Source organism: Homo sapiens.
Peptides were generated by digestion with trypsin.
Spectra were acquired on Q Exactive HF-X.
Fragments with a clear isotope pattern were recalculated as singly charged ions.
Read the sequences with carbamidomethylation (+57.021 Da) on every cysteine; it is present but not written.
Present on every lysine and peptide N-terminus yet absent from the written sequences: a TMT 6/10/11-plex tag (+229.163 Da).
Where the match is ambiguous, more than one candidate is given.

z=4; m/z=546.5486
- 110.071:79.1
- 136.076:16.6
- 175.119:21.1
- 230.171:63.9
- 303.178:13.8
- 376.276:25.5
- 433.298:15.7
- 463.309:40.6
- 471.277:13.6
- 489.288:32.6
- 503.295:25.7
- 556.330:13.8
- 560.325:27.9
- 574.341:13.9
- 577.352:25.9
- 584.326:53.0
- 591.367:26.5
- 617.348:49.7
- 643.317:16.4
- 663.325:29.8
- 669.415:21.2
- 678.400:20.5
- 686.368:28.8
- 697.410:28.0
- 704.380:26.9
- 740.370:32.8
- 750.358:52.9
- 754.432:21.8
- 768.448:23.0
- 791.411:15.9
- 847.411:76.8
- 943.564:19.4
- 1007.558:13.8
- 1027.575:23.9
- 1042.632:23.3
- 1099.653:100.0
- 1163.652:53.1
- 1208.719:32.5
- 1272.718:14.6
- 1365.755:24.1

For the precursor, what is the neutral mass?
Evaluating 4 × (m/z − 1.00728) gives 2182.165 Da.

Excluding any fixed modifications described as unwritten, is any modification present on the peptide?
Yes, it has oxidation on M1.

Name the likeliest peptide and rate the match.
- M[Oxidation]DKSAVGHEYQSK, 0.99

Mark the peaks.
{"b7-CH4SO": 1099.65, "immonium H": 110.07, "tag ion": 230.17, "b7": 1163.65, "y2": 463.31, "DKS internal": 560.33, "y3": 591.37, "y1": 376.28, "b9-CH4SO": 1365.76, "b6-CH4SO": 1042.63, "y4": 754.43, "b5-CH4SO": 943.56, "immonium Y": 136.08, "y3-NH3": 574.34, "b5": 1007.56}